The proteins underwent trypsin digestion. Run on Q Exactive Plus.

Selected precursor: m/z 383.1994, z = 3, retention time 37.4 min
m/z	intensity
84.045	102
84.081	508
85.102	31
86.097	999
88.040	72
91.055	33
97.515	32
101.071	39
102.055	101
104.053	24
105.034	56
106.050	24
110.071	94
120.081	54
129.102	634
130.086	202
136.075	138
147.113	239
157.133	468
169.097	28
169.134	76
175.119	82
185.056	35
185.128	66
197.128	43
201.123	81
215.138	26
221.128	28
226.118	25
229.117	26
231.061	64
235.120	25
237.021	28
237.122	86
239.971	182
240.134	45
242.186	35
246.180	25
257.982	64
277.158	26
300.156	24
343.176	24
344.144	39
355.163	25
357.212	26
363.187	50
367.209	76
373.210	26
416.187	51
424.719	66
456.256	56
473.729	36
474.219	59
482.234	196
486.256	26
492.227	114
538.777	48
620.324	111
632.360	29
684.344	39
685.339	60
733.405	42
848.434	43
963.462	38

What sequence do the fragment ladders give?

A precursor at m/z 383.1994 with charge 3+ means a neutral mass of 1146.576 Da.

y ions: C-terminus first, starting mass water plus a proton (19.018):
y1 147.113: +128.095 = K
y3 363.187: +216.074 = a gap that may be C + L/I, or D + T, or E + S (this step gives no order)
y4 492.227: +129.040 = E
y5 620.324: +128.097 = K
y6 733.405: +113.081 = L/I
y7 848.434: +115.029 = D
y8 963.462: +115.028 = D
Beyond the last y ion, up to the whole peptide (MH+): 184.12 = a gap that may be A + L/I (this step gives no order)

b series | from N-terminus | start H+ (1.007):
b2 185.128: +184.121 = a gap that may be A + L/I (this step gives no order)
b3 300.156: +115.028 = D

These singly charged ions give only part of the sequence: <184.121>DDLKE<216.074>K. Read L as L or I.

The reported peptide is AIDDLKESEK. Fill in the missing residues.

Gap 184.121 -> AI (184.121)
Gap 216.074 -> SE (216.075)
The peptide's calculated mass is 1146.577 Da.

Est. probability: 95%
Runners-up: ALDDLKESEK (5%)
Peak assignments under the best match:
147.113	y1
363.187	y3
492.227	y4
620.324	y5
733.405	y6
367.209	y6 2+
848.434	y7
424.719	y7 2+
963.462	y8
482.234	y8 2+
538.777	y9 2+
185.128	b2
300.156	b3
129.102	y1-H2O
130.086	y1-NH3
474.219	y4-H2O
157.133	a2
201.123	internal ID-CO
229.117	internal ID
231.061	internal DD
242.186	internal LK
344.144	internal IDD
357.212	internal DLK
486.256	internal DLKE
84.045	Imm-E-H2O
84.081	Imm-K-NH3
86.097	Imm-L/I
88.040	Imm-D
102.055	Imm-E